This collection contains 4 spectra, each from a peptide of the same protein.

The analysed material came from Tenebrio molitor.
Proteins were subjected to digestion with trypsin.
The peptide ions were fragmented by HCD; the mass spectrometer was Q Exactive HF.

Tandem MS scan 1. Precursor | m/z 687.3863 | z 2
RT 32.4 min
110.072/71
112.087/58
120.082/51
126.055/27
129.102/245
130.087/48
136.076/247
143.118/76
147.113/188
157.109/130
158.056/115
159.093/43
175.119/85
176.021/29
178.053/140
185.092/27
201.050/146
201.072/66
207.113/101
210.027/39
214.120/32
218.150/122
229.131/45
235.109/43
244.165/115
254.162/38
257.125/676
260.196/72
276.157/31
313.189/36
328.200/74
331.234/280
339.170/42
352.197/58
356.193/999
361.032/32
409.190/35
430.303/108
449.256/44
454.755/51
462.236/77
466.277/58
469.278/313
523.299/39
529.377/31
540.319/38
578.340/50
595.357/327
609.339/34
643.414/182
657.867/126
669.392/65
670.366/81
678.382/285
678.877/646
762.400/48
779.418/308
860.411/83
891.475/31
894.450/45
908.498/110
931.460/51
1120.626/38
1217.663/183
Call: RPLLDQQGPPPR
Certainty: high, 99%
Other candidates: n/a
Ions assigned: y1 +R = 175.119; y4 +PPP = 466.277; y5 +G = 523.299; y7 +QQ = 779.418; y8 +D = 894.450; y10 +LL = 1120.626; y11 +P = 1217.663; y11++ = 609.339; b2 +RP = 254.162; b5 +LLD = 595.357; b8 +QQG = 908.498; b8++ = 454.755; y1-H2O = 157.109; y3-NH3 = 352.197; y4-NH3 = 449.256; y7-NH3 = 762.400; b5-NH3 = 578.340; b8-NH3 = 891.475; p-H2O++ = 678.382; p-NH3++ = 678.877; R-NH3 immonium = 112.087

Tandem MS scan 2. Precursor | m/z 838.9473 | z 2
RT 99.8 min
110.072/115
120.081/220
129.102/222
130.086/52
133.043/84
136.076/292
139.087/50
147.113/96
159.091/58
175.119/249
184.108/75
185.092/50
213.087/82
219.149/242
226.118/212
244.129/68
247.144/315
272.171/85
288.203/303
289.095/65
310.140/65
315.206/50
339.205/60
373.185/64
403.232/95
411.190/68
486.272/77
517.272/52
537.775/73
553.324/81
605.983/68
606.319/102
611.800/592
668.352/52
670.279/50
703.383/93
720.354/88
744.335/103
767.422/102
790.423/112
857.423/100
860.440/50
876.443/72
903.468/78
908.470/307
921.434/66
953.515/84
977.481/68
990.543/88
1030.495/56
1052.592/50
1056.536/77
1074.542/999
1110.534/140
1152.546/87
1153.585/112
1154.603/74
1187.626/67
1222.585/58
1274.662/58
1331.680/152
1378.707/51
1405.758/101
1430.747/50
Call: VFVGSLPTGVTTDDLR
Certainty: high, 99%
Other candidates: n/a
Ions assigned: y1 +R = 175.119; y2 +L = 288.203; y6 = 720.354; y8 +GV = 876.443; y9 +T = 977.481; y10 +P = 1074.542; y10++ = 537.775; y11 +L = 1187.626; y13 +GS = 1331.680; y14 +V = 1430.747; b2 +VF = 247.144; b4 +VG = 403.232; b13 = 1274.662; y10-H2O = 1056.536; a2 = 219.149; int(VGS-H2O) = 226.118; int(VGS) = 244.129; F immonium = 120.081

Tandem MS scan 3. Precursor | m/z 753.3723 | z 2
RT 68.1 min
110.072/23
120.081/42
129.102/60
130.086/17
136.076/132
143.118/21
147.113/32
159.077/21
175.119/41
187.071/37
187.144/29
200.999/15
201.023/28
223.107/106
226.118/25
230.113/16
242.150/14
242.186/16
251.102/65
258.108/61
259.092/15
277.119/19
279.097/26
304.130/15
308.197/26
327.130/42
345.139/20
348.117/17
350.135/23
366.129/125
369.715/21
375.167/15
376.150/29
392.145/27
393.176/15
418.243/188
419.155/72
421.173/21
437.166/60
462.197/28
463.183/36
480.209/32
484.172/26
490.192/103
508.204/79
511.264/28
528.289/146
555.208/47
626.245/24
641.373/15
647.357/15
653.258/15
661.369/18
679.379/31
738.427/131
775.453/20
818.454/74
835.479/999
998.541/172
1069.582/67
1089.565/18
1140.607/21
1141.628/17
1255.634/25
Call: SYDAAYPPLPQQR
Certainty: high, 99%
Other candidates: n/a
Ions assigned: y1 +R = 175.119; y4 +PQQ = 528.289; y5 +L = 641.373; y6 +P = 738.427; y6++ = 369.715; y7 +P = 835.479; y7++ = 418.243; y8 +Y = 998.541; y9 +A = 1069.582; y10 +A = 1140.607; y11 +D = 1255.634; b2 +SY = 251.102; b3 +D = 366.129; b4 +A = 437.166; b5 +A = 508.204; y4-NH3 = 511.264; y7-NH3 = 818.454; b3-H2O = 348.117; b4-H2O = 419.155; b5-H2O = 490.192; b6-H2O = 653.258; a2 = 223.107; a5 = 480.209; int(DA-CO) = 159.077; int(DA) = 187.071; int(PQ) = 226.118; int(DAA) = 258.108; int(YD) = 279.097; int(PPL) = 308.197; int(YDA) = 350.135; int(YDAA) = 421.173; int(PPLPQQ) = 661.369; Y immonium = 136.076

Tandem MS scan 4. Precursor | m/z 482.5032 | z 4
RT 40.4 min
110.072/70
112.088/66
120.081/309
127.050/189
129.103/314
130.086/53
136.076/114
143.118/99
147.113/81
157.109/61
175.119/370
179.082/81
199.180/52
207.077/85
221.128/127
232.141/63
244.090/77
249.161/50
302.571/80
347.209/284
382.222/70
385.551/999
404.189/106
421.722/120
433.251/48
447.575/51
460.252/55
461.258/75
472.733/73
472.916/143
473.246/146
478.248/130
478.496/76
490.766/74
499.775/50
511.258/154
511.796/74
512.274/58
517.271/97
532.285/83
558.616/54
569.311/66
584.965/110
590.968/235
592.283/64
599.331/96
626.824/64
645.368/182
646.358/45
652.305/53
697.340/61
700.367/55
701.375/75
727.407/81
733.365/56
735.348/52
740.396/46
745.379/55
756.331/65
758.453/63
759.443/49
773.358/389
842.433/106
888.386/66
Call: RPAGEFDDRRPLLNDR
Certainty: high, 99%
Other candidates: n/a
Ions assigned: y1 +R = 175.119; y3 +ND = 404.189; y4 +L = 517.271; y6 +PL = 727.407; y8+++ +RR = 347.209; y9+++ +D = 385.551; y11+++ +FD = 472.916; y14+++ +AGE = 558.616; y15+++ +P = 590.968; b4 = 382.222; b5 +E = 511.258; b7 +FD = 773.358; b8 +D = 888.386; b15+++ = 584.965; y1-H2O = 157.109; y7-H2O++ = 433.251; y8-NH3++ = 511.796; y9-NH3++ = 569.311; y10-NH3++ = 626.824; b7-NH3 = 756.331; b10-NH3++ = 592.283; p-NH3++++ = 478.248; R-NH3 immonium = 112.088; F immonium = 120.081; y11+++ iso1 = 473.246; p-NH3++++ iso1 = 478.496

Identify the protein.
RRM domain-containing protein (GEV33_007274, A0A8J6LB88).

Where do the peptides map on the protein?
VFVGSLPTGVTTDDLR (951-966), RPAGEFDDRRPLLNDR (1141-1156), RPLLDQQGPPPR (1157-1168), SYDAAYPPLPQQR (1286-1298).

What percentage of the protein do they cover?
The peptides cover 57 of the 1300 residues, i.e. 4%.